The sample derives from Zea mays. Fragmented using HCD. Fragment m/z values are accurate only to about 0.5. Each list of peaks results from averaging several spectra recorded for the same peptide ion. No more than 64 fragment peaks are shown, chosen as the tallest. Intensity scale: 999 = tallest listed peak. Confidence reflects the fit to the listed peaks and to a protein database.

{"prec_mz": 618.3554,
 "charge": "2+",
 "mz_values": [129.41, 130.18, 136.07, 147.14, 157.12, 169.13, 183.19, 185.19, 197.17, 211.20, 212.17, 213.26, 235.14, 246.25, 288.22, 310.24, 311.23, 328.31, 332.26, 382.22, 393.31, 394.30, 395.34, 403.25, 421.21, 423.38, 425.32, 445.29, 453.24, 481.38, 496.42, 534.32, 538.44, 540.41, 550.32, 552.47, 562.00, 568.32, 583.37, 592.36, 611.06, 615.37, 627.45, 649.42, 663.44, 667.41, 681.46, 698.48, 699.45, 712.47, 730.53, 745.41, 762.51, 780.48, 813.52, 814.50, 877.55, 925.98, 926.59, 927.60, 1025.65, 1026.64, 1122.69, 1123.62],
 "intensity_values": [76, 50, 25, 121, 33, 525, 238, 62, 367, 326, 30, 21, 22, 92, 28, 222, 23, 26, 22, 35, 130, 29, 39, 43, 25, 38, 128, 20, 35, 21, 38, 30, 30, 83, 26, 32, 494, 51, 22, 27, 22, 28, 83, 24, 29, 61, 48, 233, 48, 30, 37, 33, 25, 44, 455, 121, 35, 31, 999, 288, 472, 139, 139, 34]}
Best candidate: LPVLDASFFVK
Match probability: 0.99
Calculated mass: 1234.6962 Da; Explained intensity: 69%; Bond coverage: 10 of 10
Explained peaks:
147.14,y1
183.19,a2
211.20,b2
246.25,y2
310.24,b3
393.31,y3
394.30,y3 M+1
395.34,a4
423.38,b4
538.44,b5
540.41,y4
562.00,y10++
627.45,y5
681.46,y6-NH3
698.48,y6
699.45,y6 M+1
813.52,y7
814.50,y7 M+1
926.59,y8
927.60,y8 M+1
1025.65,y9
1026.64,y9 M+1
1122.69,y10
1123.62,y10 M+1